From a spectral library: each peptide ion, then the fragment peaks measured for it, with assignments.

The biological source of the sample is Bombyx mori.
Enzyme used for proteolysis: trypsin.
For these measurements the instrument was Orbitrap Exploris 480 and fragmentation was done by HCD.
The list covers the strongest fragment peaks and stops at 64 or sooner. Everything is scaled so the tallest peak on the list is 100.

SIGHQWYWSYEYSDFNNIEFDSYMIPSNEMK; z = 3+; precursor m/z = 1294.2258
(278.154,3) <y2+>,(293.115,3) <int. YE>,(299.135,2) <int. PSN>,(366.132,3) <int. YSD>,(380.145,2) <int. SYE>,(389.188,3) <y3-H2O+>,
(395.207,3) <b4+>,(400.181,2),(428.176,10) <int. PSNE>,(483.214,2),(521.239,4) <y4+>,(523.261,5) <b5+>,
(524.271,3),(559.221,5) <int. PSNEM>,(566.222,2),(578.229,2),(608.272,4) <y5+>,(672.292,3),
(687.316,4) <y6-H2O+>,(688.308,4) <y6-NH3+>,(691.321,3) <b6-H2O+>,(705.325,100) <y6+>,(709.342,9) <b6+>,(729.307,2),
(773.288,2),(802.371,2),(818.411,13) <y7+>,(844.403,2),(854.384,3) <b7-H2O+>,(855.373,2) <b7-NH3+>,
(872.412,12) <b7+>,(949.453,8) <y8+>,(950.444,3),(983.442,2),(1030.490,2) <a8+>,(1058.488,11) <b8+>,
(1089.462,2) <b17++>,(1096.510,2),(1112.498,4) <y9+>,(1127.513,2) <b9-H2O+>,(1145.520,5) <b9+>,(1147.489,2),
(1159.531,2),(1199.555,5) <y10+>,(1290.580,2) <b10-H2O+>,(1291.582,3) <b10-H2O+ iso1>,(1308.584,4) <b10+>,(1310.590,2),
(1314.569,6) <y11+>,(1437.641,6) <b11+>,(1439.628,2),(1461.656,5) <y12+>,(1462.667,5) <y12+ iso1>,(1573.691,2),
(1590.683,7) <y13+>,(1591.715,6),(1593.734,3),(1600.706,4) <b12+>,(1603.663,2),(1687.737,2) <b13+>,
(1704.785,2),(1802.755,2) <b14+>,(3329.468,2),(3357.900,2)
Chance of being right: 99%

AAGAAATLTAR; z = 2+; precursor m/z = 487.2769
(104.053,10),(110.071,30),(115.087,34) <a2+>,(120.081,16),(129.066,16),(129.102,26),
(130.087,9),(136.076,51),(143.082,27) <b2+>,(147.113,17),(155.081,9),(157.134,14),
(158.093,11) <y1-NH3+>,(167.093,33),(169.061,8),(169.097,10),(175.089,12),(175.119,40) <y1+>,
(186.088,17),(186.123,17),(200.103,47) <b3+>,(226.119,11),(232.141,13),(243.145,15) <a4+>,
(246.124,63),(247.106,31),(271.140,18) <b4+>,(274.119,27),(275.100,10),(280.094,8),
(282.120,8),(283.103,8),(297.157,8),(305.635,8),(310.115,8),(316.151,17),
(316.646,9),(322.188,100),(331.139,10),(348.165,8),(359.668,13),(362.184,8),
(395.186,14),(426.199,17),(430.212,10),(431.206,8),(437.215,19),(459.199,40),
(460.288,10) <y4+>,(545.247,8),(561.338,28) <y5+>,(573.242,93),(631.296,15),(632.378,40) <y6+>,
(644.315,11),(661.305,15),(672.311,19),(701.302,8),(703.411,49) <y7+>,(718.328,39),
(732.343,15),(772.333,8),(789.365,43),(831.473,35) <y9+>
Chance of being right: 99%

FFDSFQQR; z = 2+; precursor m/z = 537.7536
(120.081,100) <imm F>,(129.066,2),(129.102,21),(130.066,4),(130.086,9),(131.081,9),
(136.076,34),(141.102,5),(147.113,14),(155.082,3),(157.134,3),(158.093,5) <y1-NH3+>,
(159.077,5),(159.093,3),(159.113,5),(162.092,7),(169.097,9),(169.134,13),
(173.130,3),(175.119,19) <y1+>,(185.129,3),(187.108,4),(197.128,5),(201.124,8),
(204.135,3),(216.098,4),(217.138,3),(226.156,3),(235.112,3),(244.166,12),
(245.125,4),(249.159,6),(260.197,4),(267.149,15) <a2+>,(277.155,5),(283.144,4),
(286.151,2) <y2-NH3+>,(292.131,3),(295.147,4) <b2+>,(299.063,3),(300.063,3),(301.189,6),
(303.179,3) <y2+>,(322.188,3),(323.210,10),(325.156,5),(431.237,3) <y3+>,(509.294,6),
(519.288,4),(520.282,3),(578.305,3) <y4+>,(665.340,13) <y5+>,(687.391,3),(688.369,3),
(689.363,4),(717.407,5),(745.425,4),(766.429,3),(780.365,27) <y6+>,(800.467,3),
(846.438,3),(847.413,3),(917.495,2),(927.436,8) <y7+>
Chance of being right: 99%

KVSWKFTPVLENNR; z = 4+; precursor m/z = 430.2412
(157.134,7),(158.092,12) <y1-NH3+>,(159.092,22) <imm W>,(167.119,6),(169.134,35) <int. PV-CO>,(171.114,6),
(175.119,41) <y1+>,(183.149,17),(185.128,10),(197.129,15) <int. PV>,(211.144,6) <b2-NH3+>,(215.140,9) <int. LE-CO>,
(216.122,9),(221.129,6),(222.124,15),(228.136,9),(228.168,8) <b2+>,(240.596,6),
(243.135,7) <int. LE>,(250.119,13),(255.110,6),(255.146,8),(272.136,15) <y2-NH3+>,(272.173,8),
(274.119,7) <int. SW>,(289.162,14) <y2+>,(342.019,14),(343.017,8),(359.029,15),(360.030,36),
(361.027,22),(369.151,7),(377.220,7) <int. KFT>,(385.674,9),(386.177,17) <y3-NH3+>,(388.222,7),
(389.221,10),(403.205,73) <y3+>,(414.172,6),(425.255,18),(439.250,22) <b7++>,(473.292,7),
(473.782,11),(478.771,9) <b8-H2O++>,(487.777,9) <b8++>,(501.286,12) <b4+>,(514.236,28) <y4-H2O+>,(515.225,17) <y4-NH3+>,
(516.298,27),(518.310,6),(523.316,16),(528.313,7),(532.247,100) <y4+>,(573.347,6),
(616.344,6),(628.307,8) <y5-NH3+>,(631.401,11),(645.332,67) <y5+>,(650.333,8),(676.346,6),
(731.407,6),(846.450,6),(859.485,6) <b7-H2O+>,(877.492,9) <b7+>
Chance of being right: 99%